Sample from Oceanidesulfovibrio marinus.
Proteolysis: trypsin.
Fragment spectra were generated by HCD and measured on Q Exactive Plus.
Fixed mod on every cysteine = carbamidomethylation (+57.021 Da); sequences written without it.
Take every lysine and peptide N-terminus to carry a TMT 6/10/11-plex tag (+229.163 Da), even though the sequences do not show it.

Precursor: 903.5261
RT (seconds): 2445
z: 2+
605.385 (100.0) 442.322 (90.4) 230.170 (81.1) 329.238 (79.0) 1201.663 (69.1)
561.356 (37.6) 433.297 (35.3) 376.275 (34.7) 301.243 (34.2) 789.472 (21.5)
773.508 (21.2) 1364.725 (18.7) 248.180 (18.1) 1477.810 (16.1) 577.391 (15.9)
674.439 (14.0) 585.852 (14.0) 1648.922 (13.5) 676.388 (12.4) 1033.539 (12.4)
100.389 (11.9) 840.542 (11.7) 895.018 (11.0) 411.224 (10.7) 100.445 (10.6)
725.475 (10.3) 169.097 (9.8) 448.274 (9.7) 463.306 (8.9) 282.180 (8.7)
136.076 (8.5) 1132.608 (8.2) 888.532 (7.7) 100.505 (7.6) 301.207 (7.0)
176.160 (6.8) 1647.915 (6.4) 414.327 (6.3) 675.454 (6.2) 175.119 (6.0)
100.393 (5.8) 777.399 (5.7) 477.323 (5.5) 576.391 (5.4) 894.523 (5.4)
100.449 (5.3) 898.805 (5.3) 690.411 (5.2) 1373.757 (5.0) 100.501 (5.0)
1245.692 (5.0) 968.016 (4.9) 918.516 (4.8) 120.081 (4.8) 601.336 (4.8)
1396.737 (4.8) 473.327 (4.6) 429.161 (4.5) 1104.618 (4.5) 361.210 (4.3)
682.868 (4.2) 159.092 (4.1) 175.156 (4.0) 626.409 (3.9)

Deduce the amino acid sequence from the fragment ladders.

The neutral mass of the precursor (m/z 903.5261, 2+) is 1805.038 Da.

y ions, from the C-terminus, starting at water plus a proton (19.018):
y1 376.275: +357.257 = K(+229.16)
y2 433.297: +57.022 = G
y3 561.356: +128.059 = Q
y4 674.439: +113.083 = L/I
y5 773.508: +99.069 = V
y6 888.532: +115.024 = D
y8 1104.618: +216.086 = a gap (could be D + T, or E + S, in either order)
y9 1201.663: +97.045 = P
y10 1364.725: +163.062 = Y
y11 1477.810: +113.085 = L/I
Delta (MH+ - last y): 328.23 = V with the terminal +229.16

Take a proton (1.007) as the start and read the b series from the N-terminus:
b1 329.238: +328.231 = V with the terminal +229.16
b2 442.322: +113.084 = L/I
b3 605.385: +163.063 = Y
b5 789.472: +184.087 = a gap (could be P + S, in either order)
b6 918.516: +129.044 = E
b7 1033.539: +115.023 = D
b8 1132.608: +99.069 = V
b9 1245.692: +113.084 = L/I
b10 1373.757: +128.065 = Q
The gap from the last b ion to the whole peptide (MH+, less water) is 414.28, which corresponds to a gap (could be G + K(+229.16), in either order)

Given the precursor mass, the b ion at 789.472 and the y ion at 1104.618 break bonds that are 87.04 apart: S

The match is VLYPSEDVIQGK (calculated mass 1805.034 Da). Telling L from I takes more than these masses.

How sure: 0.99
Marked peaks:
y1+	376.275
y2+	433.297
y3+	561.356
y4+	674.439
y5+	773.508
y6+	888.532
y8+	1104.618
y9+	1201.663
y9++	601.336
y10+	1364.725
y10++	682.868
y11+	1477.810
b1+	329.238
b2+	442.322
b3+	605.385
b5+	789.472
b6+	918.516
b7+	1033.539
b8+	1132.608
b9+	1245.692
b10+	1373.757
a1+	301.243
a2+	414.327
a3+	577.391
p-H2O++	894.523
p-NH3++	895.018
int. PSED	429.161
imm Y	136.076
whole tag	230.170